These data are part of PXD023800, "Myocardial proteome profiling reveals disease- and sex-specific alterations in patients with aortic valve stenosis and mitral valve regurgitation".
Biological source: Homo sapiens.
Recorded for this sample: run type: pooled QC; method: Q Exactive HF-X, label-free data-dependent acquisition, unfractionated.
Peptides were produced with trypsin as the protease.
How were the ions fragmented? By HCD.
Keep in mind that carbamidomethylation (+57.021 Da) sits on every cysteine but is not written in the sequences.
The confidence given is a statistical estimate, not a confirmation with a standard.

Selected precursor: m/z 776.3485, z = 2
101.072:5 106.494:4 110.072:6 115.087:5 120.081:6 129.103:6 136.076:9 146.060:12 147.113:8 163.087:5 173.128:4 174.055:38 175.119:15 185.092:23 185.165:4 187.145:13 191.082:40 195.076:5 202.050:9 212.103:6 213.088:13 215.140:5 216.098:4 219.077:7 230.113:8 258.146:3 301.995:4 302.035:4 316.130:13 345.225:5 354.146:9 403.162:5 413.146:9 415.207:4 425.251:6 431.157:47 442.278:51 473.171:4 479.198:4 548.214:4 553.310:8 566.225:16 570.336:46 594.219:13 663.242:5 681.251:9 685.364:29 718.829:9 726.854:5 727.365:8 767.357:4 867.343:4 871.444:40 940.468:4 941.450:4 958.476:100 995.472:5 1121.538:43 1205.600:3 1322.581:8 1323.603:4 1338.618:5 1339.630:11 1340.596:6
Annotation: imm. Q 101.072; imm. Y 136.076; y1+ 175.119; a2+ 185.092; b2-H2O+ 195.076; b2+ 213.088; internal PW[Dioxidation] 316.130; y3+ 345.225; a3+ 403.162; b3-H2O+ 413.146; y4-NH3+ 425.251; b3+ 431.157; y4+ 442.278; y5-NH3+ 553.310; a4+ 566.225; y5+ 570.336; b4+ 594.219; b5-H2O+ 663.242; b5+ 681.251; y6+ 685.364; y11++ 718.829; y7+ 871.444; y8-H2O+ 940.468; y8-NH3+ 941.450; y8+ 958.476; y9+ 1121.538; y10-NH3+ 1322.581
Call: DPW[Dioxidation]YSWDQPGLR
Posterior probability: 0.90
Could also be: none
Modifications: dioxidation on W3; Theoretical neutral mass: 1550.6790 Da; Mass error: +2.2 ppm; Cleavages seen: 10 of 11; From protein: NADH dehydrogenase [ubiquinone] 1 beta subcomplex subunit 8, mitochondrial (NDUFB8, O95169); Position in protein: 87-98; Measured neutral mass: 1550.682 Da; Order taken from the database: G10-L11